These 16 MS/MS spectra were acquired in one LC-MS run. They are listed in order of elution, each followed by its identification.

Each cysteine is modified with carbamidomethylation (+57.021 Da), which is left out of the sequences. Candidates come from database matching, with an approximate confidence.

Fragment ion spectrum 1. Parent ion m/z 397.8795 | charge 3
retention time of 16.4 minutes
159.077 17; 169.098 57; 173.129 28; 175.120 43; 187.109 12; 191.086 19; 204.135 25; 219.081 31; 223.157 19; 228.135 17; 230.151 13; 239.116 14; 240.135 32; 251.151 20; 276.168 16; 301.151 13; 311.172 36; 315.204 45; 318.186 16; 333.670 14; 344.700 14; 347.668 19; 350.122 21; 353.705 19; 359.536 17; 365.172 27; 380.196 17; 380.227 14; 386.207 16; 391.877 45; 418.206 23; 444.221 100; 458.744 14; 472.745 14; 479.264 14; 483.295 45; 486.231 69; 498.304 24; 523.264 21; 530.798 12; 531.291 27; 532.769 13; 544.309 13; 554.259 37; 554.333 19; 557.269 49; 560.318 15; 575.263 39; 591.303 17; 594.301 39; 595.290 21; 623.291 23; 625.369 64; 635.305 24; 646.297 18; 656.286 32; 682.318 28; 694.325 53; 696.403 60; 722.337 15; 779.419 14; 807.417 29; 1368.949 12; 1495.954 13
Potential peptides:
  DRVDAHLHTK (99%)
Explained intensity: 24%
Fragment matches:
mz,ion
498.304,y4
318.186,y5++
353.705,y6++
359.536,y9+++
486.231,b4
557.269,b5
694.325,b6
347.668,b6++
807.417,b7
472.745,b8++
523.264,b9++
230.151,y2-H2O
344.700,y6-H2O++
779.419,a7
391.877,precursor-H2O+++

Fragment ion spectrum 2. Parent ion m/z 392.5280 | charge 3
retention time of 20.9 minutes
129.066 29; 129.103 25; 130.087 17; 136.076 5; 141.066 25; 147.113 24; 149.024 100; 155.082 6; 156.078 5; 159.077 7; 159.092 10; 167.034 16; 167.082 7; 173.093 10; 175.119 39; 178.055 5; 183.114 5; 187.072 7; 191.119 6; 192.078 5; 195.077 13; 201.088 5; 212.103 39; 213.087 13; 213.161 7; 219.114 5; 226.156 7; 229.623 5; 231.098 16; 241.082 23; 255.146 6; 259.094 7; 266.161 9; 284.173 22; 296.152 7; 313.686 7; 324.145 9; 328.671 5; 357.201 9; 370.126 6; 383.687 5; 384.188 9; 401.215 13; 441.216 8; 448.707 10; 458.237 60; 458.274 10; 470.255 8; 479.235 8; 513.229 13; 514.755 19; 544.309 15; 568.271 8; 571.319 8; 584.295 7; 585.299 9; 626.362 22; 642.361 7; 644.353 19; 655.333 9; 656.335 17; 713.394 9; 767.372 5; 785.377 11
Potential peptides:
  FADESPKPER (99%)
Explained intensity: 17%
Fragment matches:
mz,ion
175.119,y1
401.215,y3
626.362,y5
313.686,y5++
713.394,y6
357.201,y6++
479.235,y8++
514.755,y9++
219.114,b2
384.188,y3-NH3
191.119,a2

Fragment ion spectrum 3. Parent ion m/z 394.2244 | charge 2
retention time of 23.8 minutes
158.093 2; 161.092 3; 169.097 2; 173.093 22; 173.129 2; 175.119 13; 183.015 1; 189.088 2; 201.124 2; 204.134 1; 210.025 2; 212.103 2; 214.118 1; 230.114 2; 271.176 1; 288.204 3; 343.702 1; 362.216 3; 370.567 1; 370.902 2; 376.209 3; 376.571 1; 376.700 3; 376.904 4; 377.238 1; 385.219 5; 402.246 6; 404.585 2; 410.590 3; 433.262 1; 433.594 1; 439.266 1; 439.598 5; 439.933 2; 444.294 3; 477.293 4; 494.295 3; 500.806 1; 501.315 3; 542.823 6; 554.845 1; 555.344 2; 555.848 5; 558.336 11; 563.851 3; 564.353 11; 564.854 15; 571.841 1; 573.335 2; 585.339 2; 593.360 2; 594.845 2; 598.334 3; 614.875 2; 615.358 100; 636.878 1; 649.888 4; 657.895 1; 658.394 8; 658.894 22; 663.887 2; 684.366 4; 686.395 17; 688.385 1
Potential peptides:
  TAGGVNLR (99%)
Explained intensity: 55%
Fragment matches:
mz,ion
175.119,y1
288.204,y2
402.246,y3
501.315,y4
558.336,y5
615.358,y6
686.395,y7
343.702,y7++
173.093,b2
230.114,b3
158.093,y1-NH3
271.176,y2-NH3
598.334,y6-NH3
212.103,b3-H2O
385.219,precursor-H2O++
214.118,int VN

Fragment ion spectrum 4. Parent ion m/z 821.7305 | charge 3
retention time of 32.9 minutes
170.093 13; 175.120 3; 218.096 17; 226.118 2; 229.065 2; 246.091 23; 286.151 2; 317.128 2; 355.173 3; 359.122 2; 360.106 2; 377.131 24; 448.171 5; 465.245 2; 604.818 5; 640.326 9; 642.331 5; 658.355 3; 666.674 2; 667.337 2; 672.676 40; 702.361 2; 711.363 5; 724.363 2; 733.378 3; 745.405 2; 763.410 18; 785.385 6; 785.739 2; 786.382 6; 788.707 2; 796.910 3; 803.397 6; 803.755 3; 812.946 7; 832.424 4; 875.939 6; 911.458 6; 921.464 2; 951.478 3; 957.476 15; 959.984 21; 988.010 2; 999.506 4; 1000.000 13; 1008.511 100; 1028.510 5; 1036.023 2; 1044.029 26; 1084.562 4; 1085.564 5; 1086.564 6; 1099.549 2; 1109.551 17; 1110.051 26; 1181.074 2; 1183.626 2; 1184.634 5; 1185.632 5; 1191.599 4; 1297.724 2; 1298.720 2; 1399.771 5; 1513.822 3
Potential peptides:
  NMMAPPASAQQQPGQQRPGQQGR (99%)
Explained intensity: 61%
Fragment matches:
mz,ion
175.120,y1
642.331,y6
604.818,y11++
796.910,y14++
832.424,y15++
875.939,y16++
911.458,y17++
959.984,y18++
1008.511,y19++
1044.029,y20++
1109.551,y21++
246.091,b2
377.131,b3
448.171,b4
1191.599,y11-NH3
724.363,y13-NH3++
951.478,y18-NH3++
999.506,y19-H2O++
1000.000,y19-NH3++
229.065,b2-NH3
359.122,b3-H2O
360.106,b3-NH3
218.096,a2
226.118,int QP
1110.051,y21++ M+1

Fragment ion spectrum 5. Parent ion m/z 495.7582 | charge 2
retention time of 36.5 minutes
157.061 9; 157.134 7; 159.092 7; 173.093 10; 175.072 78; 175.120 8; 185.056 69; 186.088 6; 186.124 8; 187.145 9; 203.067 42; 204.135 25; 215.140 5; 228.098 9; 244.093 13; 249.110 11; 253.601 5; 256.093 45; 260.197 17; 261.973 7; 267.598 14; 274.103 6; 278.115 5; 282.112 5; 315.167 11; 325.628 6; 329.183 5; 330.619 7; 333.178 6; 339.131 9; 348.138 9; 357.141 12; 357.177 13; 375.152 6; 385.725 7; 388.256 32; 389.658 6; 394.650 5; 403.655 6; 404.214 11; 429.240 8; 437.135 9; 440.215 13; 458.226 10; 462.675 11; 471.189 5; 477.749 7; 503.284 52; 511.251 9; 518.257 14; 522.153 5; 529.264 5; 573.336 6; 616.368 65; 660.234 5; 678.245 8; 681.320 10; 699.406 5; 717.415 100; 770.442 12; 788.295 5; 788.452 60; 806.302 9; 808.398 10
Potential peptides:
  DSATLDGAIK (99%)
Explained intensity: 66%
Fragment matches:
mz,ion
260.197,y2
388.256,y4
503.284,y5
616.368,y6
717.415,y7
788.452,y8
203.067,b2
274.103,b3
375.152,b4
699.406,y7-H2O
770.442,y8-H2O
385.725,y8-H2O++
429.240,y9-H2O++
185.056,b2-H2O
256.093,b3-H2O
357.141,b4-H2O
175.072,a2
173.093,int AT
187.145,int TL-CO
215.140,int TL
244.093,int DGA
357.177,int LDGA

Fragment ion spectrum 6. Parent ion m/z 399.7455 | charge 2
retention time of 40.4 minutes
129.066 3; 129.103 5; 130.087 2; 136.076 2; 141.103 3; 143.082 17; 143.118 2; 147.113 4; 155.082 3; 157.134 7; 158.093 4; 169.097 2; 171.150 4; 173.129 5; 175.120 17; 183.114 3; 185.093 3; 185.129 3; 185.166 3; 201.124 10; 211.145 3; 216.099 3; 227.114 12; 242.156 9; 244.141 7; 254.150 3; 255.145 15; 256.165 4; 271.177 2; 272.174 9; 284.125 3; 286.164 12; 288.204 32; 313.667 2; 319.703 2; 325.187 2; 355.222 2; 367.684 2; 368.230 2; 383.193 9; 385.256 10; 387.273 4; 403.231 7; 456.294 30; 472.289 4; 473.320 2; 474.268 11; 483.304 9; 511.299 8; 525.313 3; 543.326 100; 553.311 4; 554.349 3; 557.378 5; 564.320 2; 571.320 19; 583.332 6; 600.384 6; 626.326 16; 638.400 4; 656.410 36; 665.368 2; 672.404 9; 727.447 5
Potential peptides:
  AALSALPR (99%)
Explained intensity: 54%
Fragment matches:
mz,ion
175.120,y1
272.174,y2
385.256,y3
456.294,y4
543.326,y5
656.410,y6
727.447,y7
143.082,b2
256.165,b3
158.093,y1-NH3
255.145,y2-NH3
368.230,y3-NH3
525.313,y5-H2O
638.400,y6-H2O
319.703,y6-H2O++
355.222,y7-H2O++
325.187,b4-H2O
157.134,int AL-CO
173.129,int LS-CO
183.114,int LS-H2O
185.129,int AL
201.124,int LS
211.145,int LP
Probable co-eluting peptide: SRPGIDPADLR (3+), giving b2 244.141, y2 288.204, y3 403.231, y4 474.268, b5 511.299, y5 571.320, b6 626.326

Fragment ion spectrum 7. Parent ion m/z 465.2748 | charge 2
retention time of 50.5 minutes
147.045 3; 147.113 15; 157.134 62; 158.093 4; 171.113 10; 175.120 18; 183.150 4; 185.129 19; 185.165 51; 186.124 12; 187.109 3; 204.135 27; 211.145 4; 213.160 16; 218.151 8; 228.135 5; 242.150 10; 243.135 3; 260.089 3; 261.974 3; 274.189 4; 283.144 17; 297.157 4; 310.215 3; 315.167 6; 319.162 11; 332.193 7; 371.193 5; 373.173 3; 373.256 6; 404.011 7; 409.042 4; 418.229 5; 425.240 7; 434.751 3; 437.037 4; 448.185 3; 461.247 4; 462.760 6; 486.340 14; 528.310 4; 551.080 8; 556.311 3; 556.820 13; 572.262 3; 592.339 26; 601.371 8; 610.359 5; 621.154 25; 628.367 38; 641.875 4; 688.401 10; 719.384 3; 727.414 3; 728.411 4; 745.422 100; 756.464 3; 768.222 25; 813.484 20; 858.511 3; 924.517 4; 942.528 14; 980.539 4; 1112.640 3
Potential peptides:
  ALGSDLVVR (99%)
Explained intensity: 36%
Fragment matches:
mz,ion
175.120,y1
274.189,y2
373.256,y3
486.340,y4
601.371,y5
688.401,y6
745.422,y7
858.511,y8
185.129,b2
242.150,b3
158.093,y1-NH3
727.414,y7-H2O
157.134,a2
260.089,int GSD
373.173,int LGSD
Probable co-eluting peptide: IVAGLEGKPLVDGK (3+), giving y1 147.113, y2 204.135, b2 213.160, y3 319.162, y4 418.229, y6 628.367, y7 756.464, y8 813.484, y9 942.528, y11 1112.640

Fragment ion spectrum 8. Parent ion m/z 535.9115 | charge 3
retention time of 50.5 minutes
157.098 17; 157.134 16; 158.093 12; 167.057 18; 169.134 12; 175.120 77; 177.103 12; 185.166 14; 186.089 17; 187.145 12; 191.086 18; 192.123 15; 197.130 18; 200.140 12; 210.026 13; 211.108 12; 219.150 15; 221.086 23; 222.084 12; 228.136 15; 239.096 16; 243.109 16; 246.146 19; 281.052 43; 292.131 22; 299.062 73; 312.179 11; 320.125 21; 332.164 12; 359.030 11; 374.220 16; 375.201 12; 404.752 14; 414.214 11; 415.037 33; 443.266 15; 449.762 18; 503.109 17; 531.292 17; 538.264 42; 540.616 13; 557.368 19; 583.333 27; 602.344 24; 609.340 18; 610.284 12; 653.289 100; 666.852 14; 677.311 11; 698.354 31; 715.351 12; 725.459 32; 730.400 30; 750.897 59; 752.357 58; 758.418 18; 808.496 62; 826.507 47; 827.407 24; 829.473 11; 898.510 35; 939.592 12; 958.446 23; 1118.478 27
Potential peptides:
  GVM(ox)ALCMEDGTLHR (98%)
Explained intensity: 14%
Fragment matches:
mz,ion
175.120,y1
312.179,y2
583.333,y5
827.407,y7
958.446,y8
1118.478,y9
157.098,b2
158.093,y1-NH3

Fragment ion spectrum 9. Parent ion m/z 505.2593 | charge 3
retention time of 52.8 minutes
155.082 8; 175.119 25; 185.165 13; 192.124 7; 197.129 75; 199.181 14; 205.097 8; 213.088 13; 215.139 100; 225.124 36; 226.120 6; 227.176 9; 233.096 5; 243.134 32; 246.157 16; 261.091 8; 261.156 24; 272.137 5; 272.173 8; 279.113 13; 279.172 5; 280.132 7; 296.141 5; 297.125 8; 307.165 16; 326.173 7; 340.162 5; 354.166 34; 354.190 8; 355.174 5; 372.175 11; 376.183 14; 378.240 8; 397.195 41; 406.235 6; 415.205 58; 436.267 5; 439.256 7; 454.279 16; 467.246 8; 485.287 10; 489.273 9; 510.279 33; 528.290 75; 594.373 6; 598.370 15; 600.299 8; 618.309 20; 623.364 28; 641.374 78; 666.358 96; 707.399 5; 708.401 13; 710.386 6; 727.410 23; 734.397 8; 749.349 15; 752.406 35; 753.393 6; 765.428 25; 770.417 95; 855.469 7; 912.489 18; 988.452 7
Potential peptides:
  RPLSPDVMEIDNK (99%)
Explained intensity: 19%
Fragment matches:
mz,ion
261.156,y2
376.183,y3
489.273,y4
618.309,y5
749.349,y6
454.279,b4
666.358,b6
765.428,b7
600.299,y5-H2O
175.119,b3-H2O++
436.267,b4-H2O

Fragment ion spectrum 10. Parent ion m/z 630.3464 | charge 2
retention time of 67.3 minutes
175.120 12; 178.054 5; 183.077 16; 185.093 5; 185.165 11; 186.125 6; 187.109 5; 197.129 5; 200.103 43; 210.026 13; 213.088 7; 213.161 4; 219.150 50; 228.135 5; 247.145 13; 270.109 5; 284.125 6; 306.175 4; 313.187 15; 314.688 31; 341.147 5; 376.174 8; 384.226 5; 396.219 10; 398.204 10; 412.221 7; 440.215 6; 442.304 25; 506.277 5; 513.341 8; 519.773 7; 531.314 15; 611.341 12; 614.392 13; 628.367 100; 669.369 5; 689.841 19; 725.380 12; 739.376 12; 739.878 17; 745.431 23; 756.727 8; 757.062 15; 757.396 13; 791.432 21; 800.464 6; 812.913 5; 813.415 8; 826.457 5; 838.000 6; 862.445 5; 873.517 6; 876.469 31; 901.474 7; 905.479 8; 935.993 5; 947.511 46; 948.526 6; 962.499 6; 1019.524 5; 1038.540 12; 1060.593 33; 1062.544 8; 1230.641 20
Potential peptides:
  AQLAMMTAPVVK (99%)
Explained intensity: 30%
Fragment matches:
mz,ion
442.304,y4
513.341,y5
614.392,y6
745.431,y7
876.469,y8
947.511,y9
1060.593,y10
200.103,b2
313.187,b3
384.226,b4
183.077,b2-NH3

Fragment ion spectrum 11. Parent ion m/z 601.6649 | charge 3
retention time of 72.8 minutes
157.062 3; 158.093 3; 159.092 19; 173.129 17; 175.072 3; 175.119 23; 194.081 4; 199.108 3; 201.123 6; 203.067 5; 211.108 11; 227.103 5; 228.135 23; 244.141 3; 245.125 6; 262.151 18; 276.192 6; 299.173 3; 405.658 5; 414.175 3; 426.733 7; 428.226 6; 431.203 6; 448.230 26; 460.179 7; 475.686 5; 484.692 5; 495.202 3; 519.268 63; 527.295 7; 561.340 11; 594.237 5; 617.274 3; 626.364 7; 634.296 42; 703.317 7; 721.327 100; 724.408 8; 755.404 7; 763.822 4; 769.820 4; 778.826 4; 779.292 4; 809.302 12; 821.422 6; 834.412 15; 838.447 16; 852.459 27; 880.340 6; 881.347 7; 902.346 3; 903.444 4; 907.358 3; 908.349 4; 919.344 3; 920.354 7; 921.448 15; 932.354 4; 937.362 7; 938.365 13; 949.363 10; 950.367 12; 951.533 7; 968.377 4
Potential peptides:
  KGVYLYNLPEVVSGHK (99%)
Explained intensity: 16%
Fragment matches:
mz,ion
428.226,y4
527.295,y5
626.364,y6
755.404,y7
852.459,y8
426.733,y8++
561.340,b5
724.408,b6
838.447,b7
951.533,b8
821.422,b7-NH3

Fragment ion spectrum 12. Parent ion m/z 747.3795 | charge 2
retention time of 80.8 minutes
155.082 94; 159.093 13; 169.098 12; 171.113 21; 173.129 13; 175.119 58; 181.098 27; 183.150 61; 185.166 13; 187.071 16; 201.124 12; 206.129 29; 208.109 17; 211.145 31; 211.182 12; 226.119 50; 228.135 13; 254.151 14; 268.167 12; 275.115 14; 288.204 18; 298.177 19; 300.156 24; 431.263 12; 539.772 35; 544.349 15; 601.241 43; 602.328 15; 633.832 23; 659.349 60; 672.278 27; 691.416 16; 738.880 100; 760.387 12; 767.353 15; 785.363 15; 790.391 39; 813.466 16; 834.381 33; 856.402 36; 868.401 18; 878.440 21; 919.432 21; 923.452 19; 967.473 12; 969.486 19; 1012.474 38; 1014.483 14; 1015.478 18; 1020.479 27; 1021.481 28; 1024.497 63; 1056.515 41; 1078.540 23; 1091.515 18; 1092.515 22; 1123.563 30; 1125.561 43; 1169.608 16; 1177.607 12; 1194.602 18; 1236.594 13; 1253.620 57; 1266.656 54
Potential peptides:
  GELAVTYLDEDLR (99%)
Explained intensity: 17%
Fragment matches:
mz,ion
175.119,y1
288.204,y2
760.387,y6
923.452,y7
1024.497,y8
1123.563,y9
1194.602,y10
187.071,b2
300.156,b3
1091.515,b10
1092.515,b10 M+1
Probable co-eluting peptide: MPSAVGYQPTLATEMGGLQER (3+), giving y5 602.328, y6 659.349, y7 790.391, b8 834.381, y8 919.432, y9 1020.479

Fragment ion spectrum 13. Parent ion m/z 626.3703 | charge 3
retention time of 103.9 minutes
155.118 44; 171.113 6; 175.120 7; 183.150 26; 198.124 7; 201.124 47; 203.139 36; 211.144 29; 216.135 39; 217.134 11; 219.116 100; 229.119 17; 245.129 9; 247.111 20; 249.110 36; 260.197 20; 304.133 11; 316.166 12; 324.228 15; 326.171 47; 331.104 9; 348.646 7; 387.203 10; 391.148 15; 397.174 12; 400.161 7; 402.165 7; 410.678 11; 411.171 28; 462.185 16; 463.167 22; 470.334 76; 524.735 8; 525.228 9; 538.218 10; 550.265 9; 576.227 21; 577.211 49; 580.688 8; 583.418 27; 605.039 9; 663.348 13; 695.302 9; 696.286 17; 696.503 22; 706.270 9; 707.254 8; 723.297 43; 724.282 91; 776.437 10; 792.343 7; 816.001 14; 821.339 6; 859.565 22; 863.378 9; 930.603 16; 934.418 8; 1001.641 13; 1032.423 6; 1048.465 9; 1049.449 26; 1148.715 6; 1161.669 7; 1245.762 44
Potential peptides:
  M(ox)VGLSKPFAAYLLPLLK (99%)
Explained intensity: 35%
Fragment matches:
mz,ion
260.197,y2
470.334,y4
583.418,y5
696.503,y6
859.565,y7
930.603,y8
1001.641,y9
1148.715,y10
1245.762,y11
816.001,y15++
247.111,b2
304.133,b3
219.116,a2
605.039,precursor-CH4SO+++
316.166,int PFA
324.228,int LLP
387.203,int PFAA
550.265,int PFAAY
663.348,int PFAAYL

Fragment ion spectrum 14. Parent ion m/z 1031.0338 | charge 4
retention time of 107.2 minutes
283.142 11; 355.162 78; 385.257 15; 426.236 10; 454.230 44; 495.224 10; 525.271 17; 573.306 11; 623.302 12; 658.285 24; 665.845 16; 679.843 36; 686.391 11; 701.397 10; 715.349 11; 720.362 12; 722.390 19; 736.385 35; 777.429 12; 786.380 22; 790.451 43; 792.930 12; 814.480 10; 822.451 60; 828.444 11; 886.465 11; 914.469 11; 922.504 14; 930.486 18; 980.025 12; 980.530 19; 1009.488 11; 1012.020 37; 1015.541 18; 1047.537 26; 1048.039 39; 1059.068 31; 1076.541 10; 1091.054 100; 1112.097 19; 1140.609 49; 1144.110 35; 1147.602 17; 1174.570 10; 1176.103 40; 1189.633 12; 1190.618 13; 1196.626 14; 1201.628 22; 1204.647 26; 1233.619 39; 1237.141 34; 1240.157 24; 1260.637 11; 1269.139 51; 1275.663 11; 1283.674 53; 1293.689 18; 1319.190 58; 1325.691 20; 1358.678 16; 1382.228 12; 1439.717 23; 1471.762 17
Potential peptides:
  APNPDYKPGSFALLLADGISAYTDVRPQVVM(ox)ISSAGVER (85%)
Explained intensity: 59%
Fragment matches:
mz,ion
822.451,y15++
930.486,y17++
1012.020,y18++
1047.537,y19++
1091.054,y20++
1147.602,y21++
1176.103,y22++
1233.619,y23++
1269.139,y24++
1325.691,y25++
1382.228,y26++
283.142,b3
495.224,b5
658.285,b6
786.380,b7
1174.570,b11
623.302,b12++
1358.678,b13
679.843,b13++
1471.762,b14
736.385,b14++
792.930,b15++
828.444,b16++
914.469,b18++
573.306,y11-H2O++
790.451,y15-CH4SO++
980.025,y18-CH4SO++
1015.541,y19-CH4SO++
1144.110,y22-CH4SO++
1201.628,y23-CH4SO++
1237.141,y24-CH4SO++
1260.637,y24-NH3++
1293.689,y25-CH4SO++
1009.488,b10-H2O
980.530,y18-CH4SO++ M+1
1048.039,y19++ M+1

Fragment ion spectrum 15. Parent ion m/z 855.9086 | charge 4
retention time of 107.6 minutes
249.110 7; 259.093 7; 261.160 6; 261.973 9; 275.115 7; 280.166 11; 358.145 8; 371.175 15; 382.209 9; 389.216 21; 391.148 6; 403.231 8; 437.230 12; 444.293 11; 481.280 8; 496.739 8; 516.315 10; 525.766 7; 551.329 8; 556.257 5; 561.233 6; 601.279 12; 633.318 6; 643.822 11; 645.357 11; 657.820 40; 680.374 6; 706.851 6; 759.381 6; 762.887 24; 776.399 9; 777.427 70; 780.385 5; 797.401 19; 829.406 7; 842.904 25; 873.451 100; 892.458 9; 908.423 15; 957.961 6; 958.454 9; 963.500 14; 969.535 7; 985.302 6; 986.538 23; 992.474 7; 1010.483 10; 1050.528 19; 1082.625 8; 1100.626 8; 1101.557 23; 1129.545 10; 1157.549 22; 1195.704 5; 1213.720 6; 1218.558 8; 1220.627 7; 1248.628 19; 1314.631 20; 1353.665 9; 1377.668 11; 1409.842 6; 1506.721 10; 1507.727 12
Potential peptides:
  KLDNCKPCGGAIPLCMVEEFDLPMEIIDR (99%)
Explained intensity: 52%
Fragment matches:
mz,ion
403.231,y3
516.315,y4
645.357,y5
776.399,y6
873.451,y7
437.230,y7++
986.538,y8
1101.557,y9
1248.628,y10
1377.668,y11
1506.721,y12
759.381,b6
601.279,b11++
1314.631,b12
657.820,b12++
762.887,b14++
842.904,b15++
908.423,b16++
957.961,b17++
1507.727,b14-NH3
259.093,int EE
358.145,int PME
371.175,int PLC
391.148,int CMV
556.257,int PCGGAI
958.454,b17++ M+1

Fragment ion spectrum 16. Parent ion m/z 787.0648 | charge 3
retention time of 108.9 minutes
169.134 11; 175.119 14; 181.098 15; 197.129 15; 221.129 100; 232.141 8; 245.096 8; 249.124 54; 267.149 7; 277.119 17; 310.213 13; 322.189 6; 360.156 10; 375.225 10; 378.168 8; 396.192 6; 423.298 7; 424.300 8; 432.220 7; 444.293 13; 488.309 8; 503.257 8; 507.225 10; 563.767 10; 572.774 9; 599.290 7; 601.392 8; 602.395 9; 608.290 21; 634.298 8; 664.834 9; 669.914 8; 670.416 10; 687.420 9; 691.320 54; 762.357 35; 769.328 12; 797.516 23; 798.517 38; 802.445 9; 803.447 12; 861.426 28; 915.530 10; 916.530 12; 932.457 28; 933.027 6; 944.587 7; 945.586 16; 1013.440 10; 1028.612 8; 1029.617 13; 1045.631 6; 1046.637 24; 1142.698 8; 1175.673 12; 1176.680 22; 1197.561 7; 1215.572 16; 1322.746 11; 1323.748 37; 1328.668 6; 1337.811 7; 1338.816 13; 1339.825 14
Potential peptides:
  QLTDEEIDSLALVAVAGMAAEGR (99%)
Explained intensity: 25%
Fragment matches:
mz,ion
175.119,y1
232.141,y2
181.098,y3++
432.220,y4
503.257,y5
634.298,y6
691.320,y7
762.357,y8
861.426,y9
932.457,y10
1215.572,b11
1328.668,b12
1013.440,b9-H2O
1197.561,b11-H2O

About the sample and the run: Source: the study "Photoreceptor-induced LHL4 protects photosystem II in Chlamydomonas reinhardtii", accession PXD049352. organism=Chlamydomonas reinhardtii. Mildly lysed cells crosslinked with DMTMM, thylakoids purified and separated by BN-PAGE; LHL4 bands excised, re-crosslinked, in-gel digested; 180 min LC gradient, Orbitrap Exploris 480, stepped HCD, charge 3-8. The protease here was trypsin. Note that the instrument was Orbitrap Exploris 480.